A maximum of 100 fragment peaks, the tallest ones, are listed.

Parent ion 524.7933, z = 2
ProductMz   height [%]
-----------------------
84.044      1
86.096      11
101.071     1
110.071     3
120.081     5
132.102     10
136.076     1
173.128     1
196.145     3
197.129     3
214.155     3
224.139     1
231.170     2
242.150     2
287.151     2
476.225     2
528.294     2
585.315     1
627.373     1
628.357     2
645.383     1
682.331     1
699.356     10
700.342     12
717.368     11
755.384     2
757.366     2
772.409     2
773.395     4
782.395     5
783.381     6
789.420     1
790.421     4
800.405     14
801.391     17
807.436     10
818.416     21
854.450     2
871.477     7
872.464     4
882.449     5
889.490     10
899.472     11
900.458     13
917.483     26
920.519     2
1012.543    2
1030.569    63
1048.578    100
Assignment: QLFRGDTVL
Confidence: confident, 99%
Formula: C47H77N13O14 | Calculated mass: 1047.5713 Da | Precursor error: +0.7 ppm | Share of listed intensity explained: 71% | Backbone bonds with an ion: 5 of 8 | Species: Homo sapiens | Order not fixed by the main ion series: F3-D6
Marked peaks: y(1) (132.102), y(2) (231.170), y(7) (807.436), y(8) (920.519), b(2) (242.150), b(6) (717.368), b(7) (818.416), b(8) (917.483), y(7)-H2O (789.420), b(2)-H2O (224.139), b(4)-NH3 (528.294), b(5)-NH3 (585.315), b(6)-H2O (699.356), b(6)-NH3 (700.342), b(7)-H2O (800.405), b(7)-NH3 (801.391), b(8)-H2O (899.472), b(8)-NH3 (900.458), a(1) (101.071), a(2) (214.155), a(7) (790.421), a(8) (889.490), precursor (1048.578), FRGD internal (476.225), immonium Q-NH3 (84.044), immonium L/I (86.096), immonium F (120.081)

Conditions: Sample source (organism): Homo sapiens. Experimental condition: run type: fraction series; strain: SK-N-MC expressing HLA-A*02:01; material: cells; health: Ewing sarcoma; treatment: untreated; extract: HLA class I peptides (bb7.2 immunoprecipitation); fraction: 3. There was no protease digestion in this experiment. Mass spectrometer used: Orbitrap Fusion.